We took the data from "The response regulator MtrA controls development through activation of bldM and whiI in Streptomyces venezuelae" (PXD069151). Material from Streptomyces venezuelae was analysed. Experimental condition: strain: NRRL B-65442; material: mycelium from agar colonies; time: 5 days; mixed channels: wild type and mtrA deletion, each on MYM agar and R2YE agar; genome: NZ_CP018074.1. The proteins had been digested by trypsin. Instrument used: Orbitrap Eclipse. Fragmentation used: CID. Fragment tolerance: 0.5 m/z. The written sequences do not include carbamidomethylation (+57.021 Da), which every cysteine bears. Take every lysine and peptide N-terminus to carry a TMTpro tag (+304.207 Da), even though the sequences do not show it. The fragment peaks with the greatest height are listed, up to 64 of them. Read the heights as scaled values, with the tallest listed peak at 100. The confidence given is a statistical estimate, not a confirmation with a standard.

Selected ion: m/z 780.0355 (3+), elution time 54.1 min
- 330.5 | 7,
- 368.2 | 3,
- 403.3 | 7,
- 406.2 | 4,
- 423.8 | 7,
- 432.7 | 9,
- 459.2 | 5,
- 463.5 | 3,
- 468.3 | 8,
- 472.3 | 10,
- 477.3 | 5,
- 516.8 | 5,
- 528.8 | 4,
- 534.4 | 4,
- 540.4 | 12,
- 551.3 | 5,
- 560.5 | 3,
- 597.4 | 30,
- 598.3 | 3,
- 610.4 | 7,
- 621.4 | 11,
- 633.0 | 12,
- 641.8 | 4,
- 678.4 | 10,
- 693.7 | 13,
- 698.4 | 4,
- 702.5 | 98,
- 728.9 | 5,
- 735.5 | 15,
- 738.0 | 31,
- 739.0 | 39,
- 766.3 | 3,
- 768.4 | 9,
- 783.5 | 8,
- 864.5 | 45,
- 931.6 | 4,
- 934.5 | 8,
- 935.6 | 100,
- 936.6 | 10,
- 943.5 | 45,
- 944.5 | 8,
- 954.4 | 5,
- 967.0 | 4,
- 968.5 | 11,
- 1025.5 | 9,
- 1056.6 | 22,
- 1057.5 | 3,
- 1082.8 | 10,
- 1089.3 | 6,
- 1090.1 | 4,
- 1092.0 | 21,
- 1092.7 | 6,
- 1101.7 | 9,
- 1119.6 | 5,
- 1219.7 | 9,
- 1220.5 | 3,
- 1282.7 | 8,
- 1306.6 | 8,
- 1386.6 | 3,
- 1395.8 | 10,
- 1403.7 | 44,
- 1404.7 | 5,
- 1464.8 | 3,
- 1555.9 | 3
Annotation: y3 +NNR at 403.3, y4 +H at 540.4, y5 +G at 597.4, y6 +W at 783.5, y7 +C at 943.5, y7++ at 472.3, y8 +I at 1056.6, y8++ at 528.8, y9 +Y at 1219.7, y9++ at 610.4, y10 +S at 1306.6, y11 +P at 1403.7, y11++ at 702.5, y12++ +A at 738.0, y17++ at 931.6, y18++ +A at 967.0, b1 +T at 406.2, b2 +A at 477.3, b3 +G at 534.4, b4 +S at 621.4, b5 +G at 678.4, b6 +G at 735.5, b7 +E at 864.5, b8 +A at 935.6, b9++ +P at 516.8, b10 +S at 1119.6, b10++ at 560.5, b11 +Y at 1282.7, b11++ at 641.8, b12 +I at 1395.8, b12++ at 698.4, b13 +C at 1555.9, b16++ +WGH at 968.5, b17++ +N at 1025.5, b18++ +N at 1082.8, y6-NH3 at 766.3, y11-NH3 at 1386.6, y12-H2O++ at 728.9, b10-H2O at 1101.7, b11-H2O++ at 633.0, y5 13C at 598.3, b8 13C at 936.6, y7 13C at 944.5, y8 13C at 1057.5, y9 13C at 1220.5, y11 13C at 1404.7
Best match: TAGSGGEAPSYICWGHNNR
How sure: 99%
Mods: only the fixed ones
Molecular formula: C93[13C]7H149N29[15N]2O32S
Precursor error: -1.5 ppm
Matched intensity: 81%
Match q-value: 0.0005
Protein match: Glutamine synthetase (DEJ46_28640, A0A5P2AWB1)
Residues: 304-322
Organism: Streptomyces venezuelae
Order not fixed by the main ion series: none